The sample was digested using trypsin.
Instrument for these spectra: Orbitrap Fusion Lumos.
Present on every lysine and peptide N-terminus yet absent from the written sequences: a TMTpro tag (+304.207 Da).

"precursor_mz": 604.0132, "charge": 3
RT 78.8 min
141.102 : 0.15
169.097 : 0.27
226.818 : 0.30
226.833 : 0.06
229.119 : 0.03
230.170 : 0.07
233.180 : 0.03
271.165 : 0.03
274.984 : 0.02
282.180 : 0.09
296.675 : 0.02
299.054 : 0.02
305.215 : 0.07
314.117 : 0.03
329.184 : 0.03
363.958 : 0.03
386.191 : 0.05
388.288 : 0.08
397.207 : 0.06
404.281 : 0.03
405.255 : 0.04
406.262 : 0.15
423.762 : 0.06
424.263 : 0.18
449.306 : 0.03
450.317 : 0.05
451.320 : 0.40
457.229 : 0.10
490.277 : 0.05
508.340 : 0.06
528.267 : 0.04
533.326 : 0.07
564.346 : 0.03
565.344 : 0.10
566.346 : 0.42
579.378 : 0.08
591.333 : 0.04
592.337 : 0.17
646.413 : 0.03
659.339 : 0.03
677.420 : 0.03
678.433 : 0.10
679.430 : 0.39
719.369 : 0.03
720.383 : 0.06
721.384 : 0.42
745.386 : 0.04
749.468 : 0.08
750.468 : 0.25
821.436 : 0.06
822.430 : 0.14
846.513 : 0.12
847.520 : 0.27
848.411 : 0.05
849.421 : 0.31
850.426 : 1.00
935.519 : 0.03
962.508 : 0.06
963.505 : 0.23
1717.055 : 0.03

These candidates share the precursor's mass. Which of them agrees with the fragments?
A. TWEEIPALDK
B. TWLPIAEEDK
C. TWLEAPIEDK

Final answer: A, TWEEIPALDK.

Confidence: almost certain
Fragment matches: y1 at 451.32; y2 at 566.35; y3 at 679.43; y4 at 750.47; y5 at 847.52; y5(2+) at 424.26; b1 at 406.26; b2 at 592.34; b3 at 721.38; b4 at 850.43; b5 at 963.51; a2 at 564.35; a4 at 822.43; a5 at 935.52; internal PA-CO at 141.10; internal PA at 169.10; internal LD at 229.12; internal IPA at 282.18; internal PALD at 397.21; tag ion at 305.22